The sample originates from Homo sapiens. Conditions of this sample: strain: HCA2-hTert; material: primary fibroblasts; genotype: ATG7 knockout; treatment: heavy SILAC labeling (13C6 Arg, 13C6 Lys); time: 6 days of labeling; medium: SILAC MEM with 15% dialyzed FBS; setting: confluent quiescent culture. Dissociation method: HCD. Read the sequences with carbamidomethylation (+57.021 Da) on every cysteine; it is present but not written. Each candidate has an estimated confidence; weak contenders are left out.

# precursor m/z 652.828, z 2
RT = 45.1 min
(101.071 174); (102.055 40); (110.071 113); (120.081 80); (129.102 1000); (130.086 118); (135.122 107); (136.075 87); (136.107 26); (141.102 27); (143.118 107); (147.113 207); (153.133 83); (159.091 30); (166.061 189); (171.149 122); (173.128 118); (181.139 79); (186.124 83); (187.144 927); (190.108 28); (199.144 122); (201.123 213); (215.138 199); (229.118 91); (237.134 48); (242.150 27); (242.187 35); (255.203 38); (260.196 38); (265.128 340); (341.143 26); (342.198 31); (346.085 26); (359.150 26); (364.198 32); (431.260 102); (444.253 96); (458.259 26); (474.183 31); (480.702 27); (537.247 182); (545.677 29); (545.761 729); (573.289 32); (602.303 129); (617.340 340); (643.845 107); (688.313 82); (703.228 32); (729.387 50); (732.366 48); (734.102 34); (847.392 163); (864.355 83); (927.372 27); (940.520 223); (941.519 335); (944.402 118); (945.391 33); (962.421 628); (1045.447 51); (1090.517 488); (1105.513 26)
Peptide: TLKDDDWGNIK (confident)
Modified residues: none
Share of listed intensity explained: 62%
Fragment assignments:
y1-18: 129.102
y1-17: 130.086
y1: 147.113
imm W: 159.091
a2: 187.144
b2: 215.138
y2-18: 242.187
y2: 260.196
DDD internal: 346.085
y4: 431.260
b4: 458.259
KDDD internal: 474.183
y9-17(2+): 537.247
y9(2+): 545.761
b5: 573.289
y10(2+): 602.303
y5: 617.340
b6: 688.313
y6: 732.366
y7: 847.392
y8-18: 944.402
y8-17: 945.391
y8: 962.421
b9: 1045.447
y9: 1090.517